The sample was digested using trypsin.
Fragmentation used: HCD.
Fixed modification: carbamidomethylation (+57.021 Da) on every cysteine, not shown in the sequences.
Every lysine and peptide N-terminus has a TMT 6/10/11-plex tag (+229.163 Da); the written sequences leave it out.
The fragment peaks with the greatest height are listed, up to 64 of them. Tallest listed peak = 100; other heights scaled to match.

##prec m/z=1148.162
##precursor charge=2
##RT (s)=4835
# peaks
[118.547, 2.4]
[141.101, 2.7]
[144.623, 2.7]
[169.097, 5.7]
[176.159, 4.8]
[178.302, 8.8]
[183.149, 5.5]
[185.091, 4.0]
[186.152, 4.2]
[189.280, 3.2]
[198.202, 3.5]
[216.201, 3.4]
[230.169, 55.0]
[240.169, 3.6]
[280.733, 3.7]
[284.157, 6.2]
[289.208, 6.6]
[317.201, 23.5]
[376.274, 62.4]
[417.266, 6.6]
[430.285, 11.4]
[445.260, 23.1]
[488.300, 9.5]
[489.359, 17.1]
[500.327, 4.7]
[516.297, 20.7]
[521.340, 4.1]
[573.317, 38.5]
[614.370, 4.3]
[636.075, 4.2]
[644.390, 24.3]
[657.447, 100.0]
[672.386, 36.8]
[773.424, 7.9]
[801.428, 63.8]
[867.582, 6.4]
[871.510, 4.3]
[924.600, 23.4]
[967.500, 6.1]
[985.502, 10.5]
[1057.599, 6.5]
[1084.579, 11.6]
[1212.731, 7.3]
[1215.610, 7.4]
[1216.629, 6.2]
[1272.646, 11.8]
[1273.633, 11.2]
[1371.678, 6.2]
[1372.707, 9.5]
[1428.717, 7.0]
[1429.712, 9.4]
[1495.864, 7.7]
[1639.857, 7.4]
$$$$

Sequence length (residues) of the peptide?
The peptide has 19 residues.

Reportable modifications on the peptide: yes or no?
No reportable modification.

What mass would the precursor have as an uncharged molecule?
Neutral mass: 2294.309 Da; formula: (m/z − 1.00728) × 2.

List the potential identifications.
SQAGVEPSVMGVGPIPAIK (confident, 99%)

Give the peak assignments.
y1 376.274 | y2 489.359 | y4 657.447 | y6 867.582 | y7 924.600 | b1 317.201 | b2 445.260 | b3 516.297 | b4 573.317 | b5 672.386 | b6 801.428 | b8 985.502 | b9 1084.579 | b10 1215.610 | b11 1272.646 | b13 1428.717 | b8-H2O 967.500 | a1 289.208 | a2 417.266 | a3 488.300 | a5 644.390 | int PA-CO 141.101 | int PA 169.097 | int PS 185.091 | int PSV 284.157 | intact tag 230.169 | b13 iso1 1429.712

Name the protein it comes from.
Acetyl-CoA acetyltransferase, cytosolic (Acat2, Q8CAY6, Mus musculus), residues 284 to 302 (not unique: other genes encoding it, 1).